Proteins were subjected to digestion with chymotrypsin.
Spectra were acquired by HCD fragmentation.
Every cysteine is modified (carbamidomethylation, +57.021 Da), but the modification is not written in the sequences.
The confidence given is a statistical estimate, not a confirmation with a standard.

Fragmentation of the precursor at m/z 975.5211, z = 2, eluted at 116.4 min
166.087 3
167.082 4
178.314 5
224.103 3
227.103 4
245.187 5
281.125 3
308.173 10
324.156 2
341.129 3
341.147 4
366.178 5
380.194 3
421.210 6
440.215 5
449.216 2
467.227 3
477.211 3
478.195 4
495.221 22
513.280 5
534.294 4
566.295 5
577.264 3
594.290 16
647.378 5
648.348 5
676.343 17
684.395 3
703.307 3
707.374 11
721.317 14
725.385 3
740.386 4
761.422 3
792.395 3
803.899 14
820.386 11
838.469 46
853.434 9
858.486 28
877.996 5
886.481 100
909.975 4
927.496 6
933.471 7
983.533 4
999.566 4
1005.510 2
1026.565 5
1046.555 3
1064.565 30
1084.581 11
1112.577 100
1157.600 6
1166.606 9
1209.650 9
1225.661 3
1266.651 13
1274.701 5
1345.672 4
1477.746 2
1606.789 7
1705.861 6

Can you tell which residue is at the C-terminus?
Leucine or isoleucine [L/I].

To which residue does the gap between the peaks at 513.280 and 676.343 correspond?
Subtraction gives 163.063, which matches the residue mass of tyrosine (Y) (163.063).

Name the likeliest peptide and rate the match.
  RLENYPIPEPGPNEVLL (near certain, 99%)

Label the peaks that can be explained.
y2: 245.187
y6: 684.395
y8: 838.469
y10: 1064.565
y12: 1274.701
b4: 513.280
b5: 676.343
b7: 886.481
b8: 983.533
b9: 1112.577
b11: 1266.651
b13: 1477.746
b14: 1606.789
b14^2: 803.899
b15: 1705.861
b15^2: 853.434
b16^2: 909.975
y10-H2O: 1046.555
a5: 648.348
a7: 858.486
a9: 1084.581
int(PE): 227.103
int(PEP): 324.156
int(PNE): 341.147
int(PGPN): 366.178
int(PNEV): 440.215
int(PGPNE): 495.221
int(PIPEP): 534.294
int(PGPNEV): 594.290